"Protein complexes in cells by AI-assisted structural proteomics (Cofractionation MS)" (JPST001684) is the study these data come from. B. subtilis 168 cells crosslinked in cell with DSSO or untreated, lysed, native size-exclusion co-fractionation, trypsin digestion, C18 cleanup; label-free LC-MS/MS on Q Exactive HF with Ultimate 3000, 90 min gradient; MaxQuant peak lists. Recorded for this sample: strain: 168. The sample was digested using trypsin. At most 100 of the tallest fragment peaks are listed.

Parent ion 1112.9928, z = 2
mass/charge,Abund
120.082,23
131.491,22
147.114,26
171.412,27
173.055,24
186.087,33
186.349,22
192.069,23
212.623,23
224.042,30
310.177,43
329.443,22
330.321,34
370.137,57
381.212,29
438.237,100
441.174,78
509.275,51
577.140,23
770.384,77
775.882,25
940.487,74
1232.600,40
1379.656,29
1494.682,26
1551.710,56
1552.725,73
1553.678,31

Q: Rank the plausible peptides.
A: TGDGGASQGDFYEGINFAGAYK (prob. 0.99)

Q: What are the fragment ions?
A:
147.114,y1+
310.177,y2+
381.212,y3+
438.237,y4+
509.275,y5+
770.384,y7+
940.487,y9+
1232.600,y11+
1379.656,y12+
1494.682,y13+
1551.710,y14+
370.137,b5-H2O+
441.174,b6-H2O+
173.055,internal-GD
186.087,internal-QG
120.082,imm(F)
1552.725,y14+ M+1

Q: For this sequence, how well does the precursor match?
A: We calculate m/z 1112.9927, so the error is +0.1 ppm.